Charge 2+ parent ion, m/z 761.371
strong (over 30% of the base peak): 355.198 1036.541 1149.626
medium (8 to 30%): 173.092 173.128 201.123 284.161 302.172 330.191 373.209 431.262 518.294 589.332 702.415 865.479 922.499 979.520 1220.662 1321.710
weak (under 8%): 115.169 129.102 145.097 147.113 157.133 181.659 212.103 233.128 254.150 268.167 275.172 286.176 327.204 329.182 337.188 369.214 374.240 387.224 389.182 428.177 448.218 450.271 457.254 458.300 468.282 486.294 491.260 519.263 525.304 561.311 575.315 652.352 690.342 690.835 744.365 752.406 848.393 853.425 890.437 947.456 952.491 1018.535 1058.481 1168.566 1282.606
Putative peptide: AAPNSEVYEC[+57.0215]LIR, probability 90%
Modifications: carbamidomethylation on C10 | Chemical formula: C65H104N18O22S | Explained intensity: 6% | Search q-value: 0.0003 | Protein's organism: Mycobacterium tuberculosis | Neutral mass: 1520.727 Da | Order not fixed by the main ion series: S5-E6, Y8-E9, C10-R13
Labelled peaks: y_11 2+ (690.342) | y_9 (1168.566) | y_7 (952.491) | y_6 (853.425) | y_10 (1282.606) | y_4 (561.311)
Probably mixed in: TVTALGGGYLASGVGAK (2+), giving y_1 (147.113) | b_2 (201.123) | y_3 (275.172) | b_3 (302.172) | b_4 (373.209) | y_4 (374.240) | y_5 (431.262) | b_5 (486.294) | y_6 (518.294) | y_7 (589.332) | y_8 (702.415) | y_9 (865.479) | y_10 (922.499) | y_11 (979.520) | y_12 (1036.541) | y_13 (1149.626) | y_14 (1220.662) | y_15 (1321.710)

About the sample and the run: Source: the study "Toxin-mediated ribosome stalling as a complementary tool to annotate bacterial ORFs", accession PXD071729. Sample: Mycobacterium tuberculosis H37Rv. The peptides result from digestion with trypsin. MS instrument: Orbitrap Eclipse.